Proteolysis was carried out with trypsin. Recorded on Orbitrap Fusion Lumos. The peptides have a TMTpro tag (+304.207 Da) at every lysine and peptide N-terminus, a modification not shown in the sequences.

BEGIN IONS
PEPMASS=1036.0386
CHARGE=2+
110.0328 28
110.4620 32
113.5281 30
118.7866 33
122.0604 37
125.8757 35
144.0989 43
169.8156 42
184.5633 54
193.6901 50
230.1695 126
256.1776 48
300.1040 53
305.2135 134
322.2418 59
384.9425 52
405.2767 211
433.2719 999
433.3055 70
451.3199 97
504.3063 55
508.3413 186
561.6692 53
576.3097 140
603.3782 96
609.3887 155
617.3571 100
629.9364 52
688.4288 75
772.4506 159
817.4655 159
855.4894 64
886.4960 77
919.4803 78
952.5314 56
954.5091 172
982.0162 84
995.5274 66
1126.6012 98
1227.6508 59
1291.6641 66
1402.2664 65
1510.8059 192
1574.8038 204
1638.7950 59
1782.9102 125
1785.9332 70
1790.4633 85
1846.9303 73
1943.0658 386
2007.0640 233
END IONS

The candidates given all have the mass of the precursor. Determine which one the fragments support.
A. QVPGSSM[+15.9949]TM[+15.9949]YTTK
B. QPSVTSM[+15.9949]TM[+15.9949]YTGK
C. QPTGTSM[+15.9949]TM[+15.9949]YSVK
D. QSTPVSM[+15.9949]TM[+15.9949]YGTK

B, i.e. QPSVTSM[+15.9949]TM[+15.9949]YTGK. Per candidate, the matched b and y ions number 3 for A, 9 for B, 3 for C and 7 for D.

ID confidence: 0.99
Fragment ions: {"451.3199": "y(1)", "508.3413": "y(2)", "609.3887": "y(3)", "772.4506": "y(4)", "919.4803": "y(5)", "1638.7950": "y(12)", "433.2719": "b(1)", "617.3571": "b(3)", "817.4655": "b(5)", "433.3055": "y(1)-H2O", "855.4894": "y(5)-CH4SO", "1574.8038": "y(12)-CH4SO", "886.4960": "b(6)-H2O", "405.2767": "a(1)", "305.2135": "intact tag"}